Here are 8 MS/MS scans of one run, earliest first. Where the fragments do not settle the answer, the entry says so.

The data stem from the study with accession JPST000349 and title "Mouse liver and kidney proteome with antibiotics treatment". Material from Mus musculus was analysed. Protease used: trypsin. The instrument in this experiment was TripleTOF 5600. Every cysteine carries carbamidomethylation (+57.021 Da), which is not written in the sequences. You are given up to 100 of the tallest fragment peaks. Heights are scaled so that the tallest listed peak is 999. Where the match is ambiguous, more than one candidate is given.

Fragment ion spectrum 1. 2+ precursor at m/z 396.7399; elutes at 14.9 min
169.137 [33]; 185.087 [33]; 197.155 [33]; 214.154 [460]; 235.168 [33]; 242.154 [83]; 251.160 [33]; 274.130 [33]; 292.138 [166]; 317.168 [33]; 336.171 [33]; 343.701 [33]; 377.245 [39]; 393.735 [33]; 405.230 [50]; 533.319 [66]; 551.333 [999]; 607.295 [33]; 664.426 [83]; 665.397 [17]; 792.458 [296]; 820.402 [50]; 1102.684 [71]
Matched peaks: 551.333 y_4 | 664.426 y_5 +I | 242.154 b_3 +AGI | 533.319 y_4-H2O | 214.154 a_3
Proposed peptide: AGITFKR
Est. probability: 0.75

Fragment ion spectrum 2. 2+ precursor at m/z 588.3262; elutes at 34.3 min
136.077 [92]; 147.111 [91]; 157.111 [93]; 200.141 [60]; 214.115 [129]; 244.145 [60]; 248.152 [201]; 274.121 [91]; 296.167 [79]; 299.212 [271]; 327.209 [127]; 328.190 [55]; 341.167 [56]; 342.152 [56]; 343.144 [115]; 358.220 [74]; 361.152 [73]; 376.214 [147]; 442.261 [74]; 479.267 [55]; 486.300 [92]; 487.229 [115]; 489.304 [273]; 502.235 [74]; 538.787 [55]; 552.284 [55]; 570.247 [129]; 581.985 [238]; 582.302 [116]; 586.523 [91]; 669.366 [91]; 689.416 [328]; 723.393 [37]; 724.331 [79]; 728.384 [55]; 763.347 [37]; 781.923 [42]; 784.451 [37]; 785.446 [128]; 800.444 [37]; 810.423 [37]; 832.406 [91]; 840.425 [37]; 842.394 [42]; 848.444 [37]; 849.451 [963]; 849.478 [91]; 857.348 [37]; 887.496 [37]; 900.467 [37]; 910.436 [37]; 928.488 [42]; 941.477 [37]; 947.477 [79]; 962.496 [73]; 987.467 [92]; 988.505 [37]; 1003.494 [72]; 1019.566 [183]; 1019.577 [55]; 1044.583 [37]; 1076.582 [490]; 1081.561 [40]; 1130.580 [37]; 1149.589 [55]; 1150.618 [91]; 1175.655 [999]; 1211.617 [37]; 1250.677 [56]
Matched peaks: 147.111 y_1 +K | 376.214 y_3 +QT | 489.304 y_4 +I | 689.416 y_6 +TV | 849.451 y_7 +C | 1019.566 y_9 +GI | 1076.582 y_10 +G | 538.787 y_10²⁺ | 214.115 b_3 +VGG | 327.209 b_4 +I | 487.229 b_5 +C | 800.444 b_8 +TVI | 928.488 b_9 +Q | 343.144 int. CTV-H2O | 361.152 int. CTV | 442.261 int. TVIQ
Proposed peptide: VGGICTVIQTK
Est. probability: 0.99
Molecular formula: C50H90N14O16S; Monoisotopic mass: 1174.6380 Da

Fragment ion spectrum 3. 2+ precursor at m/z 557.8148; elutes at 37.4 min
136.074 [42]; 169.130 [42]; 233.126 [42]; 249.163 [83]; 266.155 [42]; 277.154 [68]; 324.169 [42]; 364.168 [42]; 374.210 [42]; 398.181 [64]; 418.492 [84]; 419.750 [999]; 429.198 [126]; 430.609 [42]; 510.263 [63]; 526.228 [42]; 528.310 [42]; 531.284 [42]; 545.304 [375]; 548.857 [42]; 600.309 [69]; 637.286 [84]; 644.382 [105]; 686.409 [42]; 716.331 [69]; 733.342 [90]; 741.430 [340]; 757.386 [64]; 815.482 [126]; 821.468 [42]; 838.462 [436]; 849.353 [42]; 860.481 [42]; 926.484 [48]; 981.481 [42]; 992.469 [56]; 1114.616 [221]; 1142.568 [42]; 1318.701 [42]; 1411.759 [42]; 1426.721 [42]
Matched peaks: 545.304 y_5 | 644.382 y_6 +V | 741.430 y_7 +P | 838.462 y_8 +P | 419.750 y_8²⁺ | 277.154 b_2 +IY | 374.210 b_3 +P | 821.468 y_8-NH3 | 249.163 a_2 | 136.074 immonium Y
Proposed peptide: IYPPVPSVSR
Est. probability: 0.90
Molecular formula: C52H83N13O14; Monoisotopic mass: 1113.6182 Da

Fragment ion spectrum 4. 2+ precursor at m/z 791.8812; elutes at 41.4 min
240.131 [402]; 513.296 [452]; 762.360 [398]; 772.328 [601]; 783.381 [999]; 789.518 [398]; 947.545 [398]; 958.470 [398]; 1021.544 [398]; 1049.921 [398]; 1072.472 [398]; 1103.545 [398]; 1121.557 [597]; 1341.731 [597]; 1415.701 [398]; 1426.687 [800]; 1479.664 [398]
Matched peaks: 783.381 y_6 | 1072.472 y_9 +MGT | 958.470 b_9
Proposed peptide: RPAWMGTTGYWTR
Est. probability: 0.90
Molecular formula: C72H103N21O18S; Monoisotopic mass: 1581.7511 Da

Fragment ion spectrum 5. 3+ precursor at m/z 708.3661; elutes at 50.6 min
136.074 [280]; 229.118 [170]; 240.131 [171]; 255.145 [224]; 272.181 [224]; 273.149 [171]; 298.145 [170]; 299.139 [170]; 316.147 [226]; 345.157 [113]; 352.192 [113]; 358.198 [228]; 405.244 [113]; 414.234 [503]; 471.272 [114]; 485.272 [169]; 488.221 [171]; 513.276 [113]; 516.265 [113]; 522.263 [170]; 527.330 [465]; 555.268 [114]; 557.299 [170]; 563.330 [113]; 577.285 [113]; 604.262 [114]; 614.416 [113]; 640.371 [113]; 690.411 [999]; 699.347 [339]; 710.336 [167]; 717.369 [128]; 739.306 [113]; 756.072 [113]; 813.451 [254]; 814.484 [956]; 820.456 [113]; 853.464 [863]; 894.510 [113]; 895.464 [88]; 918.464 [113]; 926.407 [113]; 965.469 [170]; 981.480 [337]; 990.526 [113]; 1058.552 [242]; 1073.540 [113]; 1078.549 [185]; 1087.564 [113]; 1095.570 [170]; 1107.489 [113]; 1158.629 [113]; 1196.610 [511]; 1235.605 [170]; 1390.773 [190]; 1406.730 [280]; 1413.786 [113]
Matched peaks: 527.330 y_5 | 853.464 y_7 +YY | 1095.570 y_9 +NQ | 1196.610 y_10 +T | 1406.730 y_12 +PL | 229.118 b_2 +VE | 316.147 b_3 +S | 516.265 b_5 +VT | 255.145 y_2-NH3 | 1078.549 y_9-NH3 | 895.464 y_17-H2O²⁺ | 298.145 b_3-H2O | 555.268 b_6-H2O | 136.074 immonium Y
Proposed peptide: VESVTGGSPLTNQYYLAAPR
Est. probability: 0.90
Molecular formula: C94H147N25O31; Monoisotopic mass: 2122.0695 Da

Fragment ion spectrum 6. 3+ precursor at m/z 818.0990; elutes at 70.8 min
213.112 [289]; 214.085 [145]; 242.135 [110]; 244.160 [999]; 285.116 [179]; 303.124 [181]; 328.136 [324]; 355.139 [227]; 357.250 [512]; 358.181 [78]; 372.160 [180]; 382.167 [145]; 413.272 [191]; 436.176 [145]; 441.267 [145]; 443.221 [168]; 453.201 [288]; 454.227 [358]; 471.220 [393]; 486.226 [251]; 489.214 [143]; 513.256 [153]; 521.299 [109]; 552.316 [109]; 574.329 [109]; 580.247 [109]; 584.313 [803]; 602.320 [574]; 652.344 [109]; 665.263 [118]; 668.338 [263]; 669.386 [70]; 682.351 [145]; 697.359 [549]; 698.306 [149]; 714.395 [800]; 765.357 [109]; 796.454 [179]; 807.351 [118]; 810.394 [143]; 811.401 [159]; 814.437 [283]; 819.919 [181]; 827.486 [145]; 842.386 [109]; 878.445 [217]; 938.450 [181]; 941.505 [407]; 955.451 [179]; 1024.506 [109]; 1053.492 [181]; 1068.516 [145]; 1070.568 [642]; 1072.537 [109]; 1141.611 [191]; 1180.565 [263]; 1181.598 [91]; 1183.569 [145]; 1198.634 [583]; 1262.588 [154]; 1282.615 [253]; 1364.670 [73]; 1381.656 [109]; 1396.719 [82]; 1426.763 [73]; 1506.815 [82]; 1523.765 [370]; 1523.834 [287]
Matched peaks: 357.250 y_3 +LPK | 714.395 y_6 +EEV | 827.486 y_7 +L | 1070.568 y_9 +EN | 1198.634 y_10 +Q | 1426.763 y_12 +DL | 1523.765 y_13 +P | 819.919 y_14²⁺ +D | 602.320 b_7 | 1181.598 y_10-NH3 | 811.401 y_14-NH3²⁺ | 214.085 b_3-H2O | 285.116 b_4-H2O | 471.220 b_6-H2O | 584.313 b_7-H2O | 796.454 b_9-H2O | 441.267 int. LIVD | 454.227 int. PDLQ
Proposed peptide: SSGASVLIVDPDLQENLEEVLPK
Est. probability: 0.90
Molecular formula: C107H178N26O39; Monoisotopic mass: 2451.2744 Da

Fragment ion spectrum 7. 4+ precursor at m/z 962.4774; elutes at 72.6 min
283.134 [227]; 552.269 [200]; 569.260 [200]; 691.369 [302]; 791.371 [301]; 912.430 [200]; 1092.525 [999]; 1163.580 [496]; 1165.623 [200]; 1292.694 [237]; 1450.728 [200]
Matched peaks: 791.371 y_7 | 1092.525 y_10 +GPF | 1163.580 y_11 +A | 1450.728 y_14 +SSL | 569.260 int. PEENV
Proposed peptide: ASATGMIIMDSVEVPEENVLPNVSSLAGPFGCLNTAR
Est. probability: 0.60

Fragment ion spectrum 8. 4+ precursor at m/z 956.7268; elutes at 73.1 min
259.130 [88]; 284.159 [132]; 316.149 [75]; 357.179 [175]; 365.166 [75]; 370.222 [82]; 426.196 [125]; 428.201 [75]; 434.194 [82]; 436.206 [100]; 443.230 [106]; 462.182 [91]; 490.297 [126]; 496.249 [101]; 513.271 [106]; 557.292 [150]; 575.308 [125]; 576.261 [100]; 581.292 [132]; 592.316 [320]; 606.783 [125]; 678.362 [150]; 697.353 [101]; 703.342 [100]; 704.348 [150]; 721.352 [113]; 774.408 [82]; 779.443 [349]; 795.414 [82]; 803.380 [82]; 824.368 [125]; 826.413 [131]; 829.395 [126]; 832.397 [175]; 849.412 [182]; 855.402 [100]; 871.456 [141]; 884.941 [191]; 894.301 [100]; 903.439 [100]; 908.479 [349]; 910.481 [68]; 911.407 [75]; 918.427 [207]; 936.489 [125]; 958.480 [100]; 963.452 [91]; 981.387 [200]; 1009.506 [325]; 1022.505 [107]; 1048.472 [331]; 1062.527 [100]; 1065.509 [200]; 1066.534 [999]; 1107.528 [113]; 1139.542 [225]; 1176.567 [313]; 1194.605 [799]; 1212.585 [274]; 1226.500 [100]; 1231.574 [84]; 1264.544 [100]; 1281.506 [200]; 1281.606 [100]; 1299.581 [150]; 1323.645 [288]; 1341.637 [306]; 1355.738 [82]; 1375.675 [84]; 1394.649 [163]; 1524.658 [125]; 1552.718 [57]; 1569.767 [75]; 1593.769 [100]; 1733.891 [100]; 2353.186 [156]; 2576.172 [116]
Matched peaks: 490.297 y_4 | 908.479 y_8 | 1009.506 y_9 +T | 1066.534 y_10 +G | 1194.605 y_12 +GA | 1569.767 y_15 +DLF | 592.316 b_5 | 721.352 b_6 +E | 849.412 b_7 +Q | 1065.509 b_9 +SE | 1212.585 b_10 +F | 606.783 b_10²⁺ | 1299.581 b_11 +S | 884.941 b_15²⁺ | 496.249 y_9-H2O²⁺ | 1176.567 y_12-H2O | 1323.645 y_13-H2O | 703.342 b_6-H2O | 704.348 b_6-NH3 | 832.397 b_7-NH3 | 918.427 b_8-H2O | 1048.472 b_9-NH3 | 1281.606 b_11-H2O | 1394.649 b_12-H2O | 1062.527 b_19-NH3²⁺
Proposed peptide: QVNHIEQSEFSLENLASTINDLFGAGTETTSTTLR
Est. probability: 0.90
Molecular formula: C163H259N45O61; Monoisotopic mass: 3822.8548 Da